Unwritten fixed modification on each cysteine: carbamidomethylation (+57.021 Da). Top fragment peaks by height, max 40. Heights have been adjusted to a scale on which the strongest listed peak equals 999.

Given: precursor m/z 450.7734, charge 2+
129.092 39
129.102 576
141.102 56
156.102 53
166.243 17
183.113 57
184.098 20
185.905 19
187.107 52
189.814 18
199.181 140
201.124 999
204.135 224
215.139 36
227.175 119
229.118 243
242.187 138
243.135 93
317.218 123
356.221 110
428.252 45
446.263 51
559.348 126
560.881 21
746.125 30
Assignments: y2 at 204.135; y3 at 317.218; y4 at 446.263; y5 at 559.348; b2 at 229.118; y2-NH3 at 187.107; y4-H2O at 428.252; a2 at 201.124; internal-LL-CO at 199.181; internal-IE-CO at 215.139; internal-LL at 227.175; internal-LK at 242.187; internal-IE at 243.135; internal-LIE at 356.221
Possible identities: {"DLLIELKG": "very strong"}
Mods: none; Molecular formula: C41H73N9O13; Theoretical neutral mass: 899.5328 Da; Share of listed intensity explained: 73%; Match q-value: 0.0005; Order not shown by the fragments: D1-L2, K7-G8

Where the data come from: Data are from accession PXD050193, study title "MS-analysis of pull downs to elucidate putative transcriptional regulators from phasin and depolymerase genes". Biological source: Cupriavidus necator H16. Promoter pull-down assays with crude protein extracts of a Ralstonia eutropha (Cupriavidus necator) H16-derived PHA copolymer-producing strain were used to find putative transcriptional regulators of the phasin gene phaP1 and the depolymerase genes phaZ3 and phaZ5. Extracts came from the growth phase (24 h, basal PHA) and the PHA-accumulation phase (72 h) on canola oil. The sample: strain: Re2058/pCB113 (derived from H16); material: promoter pull-down eluate from crude protein extract; medium: mineral salts medium with canola oil and urea; treatment: promoter DNA pull-down. Digestion enzyme: trypsin. The instrument in this experiment was Q Exactive HF. The peak lists were processed by MaxQuant, which moves fragments of known charge to their 1+ m/z.